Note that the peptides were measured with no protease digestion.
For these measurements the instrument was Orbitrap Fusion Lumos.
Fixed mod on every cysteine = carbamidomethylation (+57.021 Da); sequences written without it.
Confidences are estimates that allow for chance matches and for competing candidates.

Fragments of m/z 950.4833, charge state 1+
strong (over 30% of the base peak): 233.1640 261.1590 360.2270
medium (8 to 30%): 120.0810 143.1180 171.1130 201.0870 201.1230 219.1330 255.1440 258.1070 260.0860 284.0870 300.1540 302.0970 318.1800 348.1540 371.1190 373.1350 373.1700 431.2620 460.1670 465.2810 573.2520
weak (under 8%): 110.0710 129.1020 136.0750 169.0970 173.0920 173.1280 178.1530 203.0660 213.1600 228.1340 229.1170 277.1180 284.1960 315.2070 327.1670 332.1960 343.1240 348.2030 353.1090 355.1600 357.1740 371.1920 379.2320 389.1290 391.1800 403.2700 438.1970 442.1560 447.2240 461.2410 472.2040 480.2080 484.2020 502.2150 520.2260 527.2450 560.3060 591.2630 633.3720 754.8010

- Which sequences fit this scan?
  FIVAEGDSL (confidence 0.99)

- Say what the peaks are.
  120.0810 is imm. F, 143.1180 is internal VA-CO, 171.1130 is internal VA, 173.0920 is internal AE-CO, 201.0870 is internal AE, 201.1230 is y2-H2O+, 203.0660 is internal DS, 213.1600 is internal IV, 219.1330 is y2+, 233.1640 is a2+, 258.1070 is internal AEG, 260.0860 is internal GDS, 261.1590 is b2+, 284.0870 is internal EGD-H2O, 284.1960 is internal IVA, 300.1540 is internal VAE, 302.0970 is internal EGD, 357.1740 is internal VAEG, 360.2270 is b3+, 373.1350 is internal AEGD, 373.1700 is y4-H2O+, 389.1290 is internal EGDS, 391.1800 is y4+, 403.2700 is a4+, 431.2620 is b4+, 502.2150 is y5-H2O+, 520.2260 is y5+, 560.3060 is b5+, 573.2520 is y6-H2O+, 591.2630 is y6+